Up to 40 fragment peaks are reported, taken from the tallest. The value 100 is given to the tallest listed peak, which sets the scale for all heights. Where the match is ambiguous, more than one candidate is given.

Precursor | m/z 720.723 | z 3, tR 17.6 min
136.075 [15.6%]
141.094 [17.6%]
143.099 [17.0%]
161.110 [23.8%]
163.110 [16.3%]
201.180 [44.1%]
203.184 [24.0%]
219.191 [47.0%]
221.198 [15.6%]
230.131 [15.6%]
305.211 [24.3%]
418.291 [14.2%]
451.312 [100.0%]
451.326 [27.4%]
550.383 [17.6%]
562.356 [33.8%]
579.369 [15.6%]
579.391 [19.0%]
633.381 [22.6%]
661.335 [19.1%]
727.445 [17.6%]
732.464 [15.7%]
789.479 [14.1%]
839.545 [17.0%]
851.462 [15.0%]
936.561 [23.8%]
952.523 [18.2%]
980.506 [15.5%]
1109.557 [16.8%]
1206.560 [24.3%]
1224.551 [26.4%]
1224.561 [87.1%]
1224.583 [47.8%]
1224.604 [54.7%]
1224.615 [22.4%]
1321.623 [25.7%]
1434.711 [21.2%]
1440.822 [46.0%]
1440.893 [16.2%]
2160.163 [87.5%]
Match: [+304.2054]-RFENEEDPLFQK[+304.2054] - 0.99
Modifications: an iTRAQ 8-plex tag on the N-terminus and an iTRAQ 8-plex tag on K12; Formula: C83[13C]14H150N24[15N]2O29; Calculated monoisotopic mass: 2159.1472 Da; Source protein: Trans-cinnamate 4-monooxygenase (Ahy_B07g087320, A0A444YBS5); Residues: 194-205; Observed mass: 2159.147 Da
Peaks accounted for: {"305.21": "intact tag", "451.31": "y1", "562.36": "y2-NH3", "579.37": "y2", "839.55": "y4", "851.46": "b4", "980.51": "b5", "1109.56": "b6", "1206.56": "b7-H2O", "1224.58": "b7", "1321.62": "b8", "1434.71": "b9"}

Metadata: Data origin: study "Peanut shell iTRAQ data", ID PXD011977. The sample under study is from Arachis hypogaea. Sample conditions: run type: fraction series; material: shell; extract: high-pH reversed-phase peptide fraction; itraq channels: mixed treatment conditions. Enzyme used for proteolysis: trypsin. Acquired on TripleTOF 5600.